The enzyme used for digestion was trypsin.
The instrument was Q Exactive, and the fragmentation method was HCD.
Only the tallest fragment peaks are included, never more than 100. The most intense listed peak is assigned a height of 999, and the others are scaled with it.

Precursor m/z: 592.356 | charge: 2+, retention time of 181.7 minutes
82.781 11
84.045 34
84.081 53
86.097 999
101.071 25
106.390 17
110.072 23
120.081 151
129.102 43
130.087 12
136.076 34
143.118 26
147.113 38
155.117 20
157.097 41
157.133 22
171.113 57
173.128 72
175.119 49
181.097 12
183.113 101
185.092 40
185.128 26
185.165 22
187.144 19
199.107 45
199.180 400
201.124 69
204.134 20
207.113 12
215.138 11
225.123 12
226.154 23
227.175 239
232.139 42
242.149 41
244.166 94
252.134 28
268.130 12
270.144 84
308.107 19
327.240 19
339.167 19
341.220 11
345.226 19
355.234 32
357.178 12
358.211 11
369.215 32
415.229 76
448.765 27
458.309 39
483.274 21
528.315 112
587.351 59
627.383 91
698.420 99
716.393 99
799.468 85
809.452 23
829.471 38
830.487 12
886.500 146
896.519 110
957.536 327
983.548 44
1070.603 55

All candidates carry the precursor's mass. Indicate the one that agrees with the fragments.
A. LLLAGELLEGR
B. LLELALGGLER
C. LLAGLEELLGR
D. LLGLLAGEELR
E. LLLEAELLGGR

It's C: LLAGLEELLGR. b and y ions matched in the spectrum: 7 for A, 5 for B, 11 for C, 5 for D and 6 for E.

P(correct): 99%
Peaks accounted for: 86.10 [imm L/I] | 199.18 [a2] | 957.54 [y9] | 227.18 [b2] | 886.50 [y8] | 716.39 [y6] | 587.35 [y5] | 171.11 [int. GL] | 175.12 [y1] | 232.14 [y2] | 242.15 [int. LAG] | 458.31 [y4] | 829.47 [y7] | 84.05 [imm E-H2O] | 355.23 [b4] | 185.13 [int. LA] | 143.12 [int. GL-CO] | 157.13 [int. LA-CO] | 345.23 [y3] | 327.24 [a4]